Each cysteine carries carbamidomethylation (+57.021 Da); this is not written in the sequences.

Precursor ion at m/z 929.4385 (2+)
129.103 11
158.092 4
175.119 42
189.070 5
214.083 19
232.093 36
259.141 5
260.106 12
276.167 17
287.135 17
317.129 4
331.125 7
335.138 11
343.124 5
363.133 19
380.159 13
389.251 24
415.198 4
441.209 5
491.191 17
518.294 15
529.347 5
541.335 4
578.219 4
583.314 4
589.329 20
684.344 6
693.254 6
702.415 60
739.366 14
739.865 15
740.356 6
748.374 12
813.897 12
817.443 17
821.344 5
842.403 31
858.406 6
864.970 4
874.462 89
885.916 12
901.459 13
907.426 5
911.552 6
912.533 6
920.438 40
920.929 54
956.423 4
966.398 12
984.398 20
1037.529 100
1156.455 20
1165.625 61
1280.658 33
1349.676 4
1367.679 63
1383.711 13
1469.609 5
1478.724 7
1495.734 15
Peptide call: SSGMQSDKYGDIAEITR (0.99)
Modified residues: none
Monoisotopic mass: 1856.8574 Da
Error: +2.7 ppm
Intensity explained: 88%
Observed mass: 1856.862 Da
Fragment assignments:
129.103 11 none
158.092 4 y1-NH3
175.119 42 y1
189.070 5 internal-GM
214.083 19 b3-H2O
232.093 36 b3
259.141 5 y2-NH3
260.106 12 internal-MQ
276.167 17 y2
287.135 17 none
317.129 4 internal-GMQ
331.125 7 internal-QSD
335.138 11 a4
343.124 5 none
363.133 19 b4
380.159 13 none
389.251 24 y3
415.198 4 none
441.209 5 none
491.191 17 b5
518.294 15 y4
529.347 5 none
541.335 4 none
578.219 4 b6
583.314 4 y10 2+
589.329 20 y5
684.344 6 y12 2+
693.254 6 b7
702.415 60 y6
739.366 14 y13-H2O 2+
739.865 15 y13-NH3 2+
740.356 6 none
748.374 12 y13 2+
813.897 12 y14 2+
817.443 17 y7
821.344 5 b8
842.403 31 y15 2+
858.406 6 none
864.970 4 none
874.462 89 y8
885.916 12 y16 2+
901.459 13 none
907.426 5 none
911.552 6 none
912.533 6 none
920.438 40 precursor-H2O 2+
920.929 54 precursor-NH3 2+
956.423 4 none
966.398 12 b9-H2O
984.398 20 b9
1037.529 100 y9
1156.455 20 b11
1165.625 61 y10
1280.658 33 y11
1349.676 4 y12-H2O
1367.679 63 y12
1383.711 13 none
1469.609 5 b14
1478.724 7 y13-NH3
1495.734 15 y13

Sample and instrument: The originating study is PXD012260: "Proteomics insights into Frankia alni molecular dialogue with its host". Species sampled: Frankia alni ACN14a. Conditions of this sample: strain: ACN14a. Digest: trypsin. Source instrument: Q Exactive.